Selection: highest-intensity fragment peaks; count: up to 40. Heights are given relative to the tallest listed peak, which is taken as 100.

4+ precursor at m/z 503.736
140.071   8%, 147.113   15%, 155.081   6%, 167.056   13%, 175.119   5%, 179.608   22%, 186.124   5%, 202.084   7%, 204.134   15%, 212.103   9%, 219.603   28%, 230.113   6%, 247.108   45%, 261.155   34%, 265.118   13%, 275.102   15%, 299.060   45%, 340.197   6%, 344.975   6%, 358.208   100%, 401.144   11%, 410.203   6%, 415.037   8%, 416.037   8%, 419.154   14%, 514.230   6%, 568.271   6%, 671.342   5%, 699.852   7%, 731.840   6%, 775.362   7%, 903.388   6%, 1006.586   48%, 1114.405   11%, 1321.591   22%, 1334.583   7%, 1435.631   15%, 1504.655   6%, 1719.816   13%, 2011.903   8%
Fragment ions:
  147.113 y1
  204.134 y2
  261.155 y3
  358.208 y4
  179.608 y4^2
  903.388 y9
  1334.583 y13
  731.840 y14^2
  1719.816 y17
  514.230 b14^3
  186.124 y2-H2O
  340.197 y4-H2O
  275.102 b2-H2O
  419.154 b4-H2O
  775.362 b7-H2O
  1321.591 b12-H2O
  1435.631 b13-H2O
  265.118 a2
  155.081 PG internal
  212.103 NP internal
Candidate peptides:
  EYGSLKDSTKDDNSNPGGK	99%
Molecular formula: C82H130N24O35
Theoretical neutral mass: 2010.9130 Da
Explained intensity: 54%
Bonds covered: 9 of 18
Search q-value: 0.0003
Protein: Secretogranin-3 (SCG3, Q8WXD2)
Residues: 379-397
Protein's organism: Homo sapiens
Stretches of unproven order: E1-Y2, G3-L5, D7-K10, D11-S14

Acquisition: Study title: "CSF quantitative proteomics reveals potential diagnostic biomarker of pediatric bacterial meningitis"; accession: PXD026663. The sample was taken from Homo sapiens. Conditions of this sample: material: cerebrospinal fluid. Cleavage enzyme: trypsin. Recorded on Q Exactive. The software merged each recognised isotope cluster into one peak at charge 1.